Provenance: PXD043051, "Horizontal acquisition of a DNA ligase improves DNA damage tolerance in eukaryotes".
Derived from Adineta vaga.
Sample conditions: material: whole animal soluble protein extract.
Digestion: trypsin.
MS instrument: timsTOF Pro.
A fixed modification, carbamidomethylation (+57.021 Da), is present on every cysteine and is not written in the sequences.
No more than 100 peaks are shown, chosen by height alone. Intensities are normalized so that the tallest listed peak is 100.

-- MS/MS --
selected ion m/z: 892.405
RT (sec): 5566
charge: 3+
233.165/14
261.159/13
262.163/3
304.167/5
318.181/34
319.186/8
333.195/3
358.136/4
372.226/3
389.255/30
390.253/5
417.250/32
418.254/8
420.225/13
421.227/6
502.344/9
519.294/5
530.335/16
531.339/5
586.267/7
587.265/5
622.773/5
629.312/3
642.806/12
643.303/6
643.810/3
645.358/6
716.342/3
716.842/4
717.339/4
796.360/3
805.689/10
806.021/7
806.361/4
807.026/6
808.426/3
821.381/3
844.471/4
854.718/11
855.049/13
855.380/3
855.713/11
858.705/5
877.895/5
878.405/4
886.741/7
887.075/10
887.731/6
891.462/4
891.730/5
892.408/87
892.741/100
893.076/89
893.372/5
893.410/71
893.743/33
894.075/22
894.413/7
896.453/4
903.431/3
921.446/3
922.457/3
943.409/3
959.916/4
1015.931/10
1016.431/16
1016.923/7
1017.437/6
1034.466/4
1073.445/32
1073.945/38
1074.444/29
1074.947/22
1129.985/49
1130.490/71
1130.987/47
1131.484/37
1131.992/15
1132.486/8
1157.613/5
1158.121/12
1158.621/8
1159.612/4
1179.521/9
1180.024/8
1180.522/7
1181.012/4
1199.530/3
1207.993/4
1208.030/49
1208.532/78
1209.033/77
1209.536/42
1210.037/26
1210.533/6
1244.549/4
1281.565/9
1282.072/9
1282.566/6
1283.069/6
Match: unknown